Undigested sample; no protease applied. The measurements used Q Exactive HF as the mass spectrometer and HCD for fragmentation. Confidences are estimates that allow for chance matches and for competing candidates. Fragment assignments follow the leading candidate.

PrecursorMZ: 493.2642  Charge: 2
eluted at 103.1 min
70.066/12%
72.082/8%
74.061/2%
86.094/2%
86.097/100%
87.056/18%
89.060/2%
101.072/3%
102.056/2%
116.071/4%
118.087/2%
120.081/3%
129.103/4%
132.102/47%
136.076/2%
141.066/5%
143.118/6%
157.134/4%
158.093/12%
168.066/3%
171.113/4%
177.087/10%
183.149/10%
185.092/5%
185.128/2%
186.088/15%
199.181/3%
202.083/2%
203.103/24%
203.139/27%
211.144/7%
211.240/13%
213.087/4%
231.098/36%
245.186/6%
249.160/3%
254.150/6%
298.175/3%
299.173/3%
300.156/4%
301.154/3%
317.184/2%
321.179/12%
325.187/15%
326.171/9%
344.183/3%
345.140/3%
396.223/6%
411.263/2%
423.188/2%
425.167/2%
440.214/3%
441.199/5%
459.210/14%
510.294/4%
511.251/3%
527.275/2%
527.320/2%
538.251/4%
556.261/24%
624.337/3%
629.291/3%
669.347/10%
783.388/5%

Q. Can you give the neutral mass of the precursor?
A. The expression (m/z − 1.00728) × 2 evaluates to 984.514 Da.

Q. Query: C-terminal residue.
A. It is leucine or isoleucine (L/I).

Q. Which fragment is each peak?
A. 70.066 Imm-P, 74.061 a1, 86.097 Imm-L/I, 87.056 Imm-N, 102.056 Imm-E, 132.102 y1, 158.093 int(NA-CO), 183.149 int(PI-CO), 185.128 y2-H2O, 186.088 int(NA), 203.103 a2, 203.139 y2, 211.144 int(PI), 213.087 b2-H2O, 231.098 b2, 299.173 y3-H2O, 300.156 y3-NH3, 317.184 y3, 325.187 int(PIN), 326.171 b3-H2O, 344.183 b3, 396.223 int(PINA), 440.214 int(DPIN), 441.199 b4-H2O, 459.210 b4, 510.294 y5-NH3, 527.320 y5, 538.251 b5-H2O, 556.261 b5, 624.337 y6-H2O, 669.347 b6, 783.388 b7

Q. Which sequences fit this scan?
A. TEIDPINAL (prob. 99%)

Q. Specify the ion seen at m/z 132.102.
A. Ion y1 is the peak at m/z 132.102: the last residue (L), charge 1+.